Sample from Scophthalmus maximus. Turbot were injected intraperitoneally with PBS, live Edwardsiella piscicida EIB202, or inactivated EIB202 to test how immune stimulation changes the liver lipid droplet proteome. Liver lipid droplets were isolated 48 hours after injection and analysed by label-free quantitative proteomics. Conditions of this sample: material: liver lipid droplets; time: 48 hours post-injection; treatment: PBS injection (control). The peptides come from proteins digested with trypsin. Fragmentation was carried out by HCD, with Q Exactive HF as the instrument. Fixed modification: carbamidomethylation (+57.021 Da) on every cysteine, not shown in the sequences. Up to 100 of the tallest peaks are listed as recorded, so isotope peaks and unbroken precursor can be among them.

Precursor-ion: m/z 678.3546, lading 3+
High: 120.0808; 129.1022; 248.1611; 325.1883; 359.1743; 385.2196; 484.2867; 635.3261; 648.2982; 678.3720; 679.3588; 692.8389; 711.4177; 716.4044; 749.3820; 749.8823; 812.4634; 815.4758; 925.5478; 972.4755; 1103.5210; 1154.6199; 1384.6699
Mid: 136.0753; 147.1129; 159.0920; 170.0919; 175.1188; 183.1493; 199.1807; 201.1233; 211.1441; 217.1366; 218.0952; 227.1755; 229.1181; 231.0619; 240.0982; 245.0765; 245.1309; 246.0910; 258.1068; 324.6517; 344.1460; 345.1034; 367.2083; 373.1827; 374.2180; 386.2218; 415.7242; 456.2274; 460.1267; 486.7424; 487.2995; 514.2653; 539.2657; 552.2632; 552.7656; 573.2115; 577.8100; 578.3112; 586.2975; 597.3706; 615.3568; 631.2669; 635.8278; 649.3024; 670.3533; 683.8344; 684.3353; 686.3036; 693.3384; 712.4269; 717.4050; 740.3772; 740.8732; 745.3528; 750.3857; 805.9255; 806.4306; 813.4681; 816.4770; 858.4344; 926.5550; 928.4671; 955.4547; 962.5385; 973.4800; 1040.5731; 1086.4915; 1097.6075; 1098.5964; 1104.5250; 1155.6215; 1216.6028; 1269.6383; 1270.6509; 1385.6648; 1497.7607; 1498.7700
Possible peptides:
1) EQLWLANESFVTQLQAR (confidence 99%)
Modifications: none | Calculated mass: 2032.0378 Da | Precursor error: +2.1 ppm | Explained intensity: 15% | Backbone bonds with an ion: 9 of 16 | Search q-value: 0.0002 | Neutral mass: 2032.042 Da
Peak assignments:
120.08	immonium F
159.09	immonium W
175.12	y1
240.10	b2-H2O
258.11	b2
374.22	y3
487.30	y4
539.27	b4-H2O
615.36	y5
670.35	b5
716.40	y6
717.41	y6 iso1
815.48	y7
816.48	y7 iso1
962.54	y8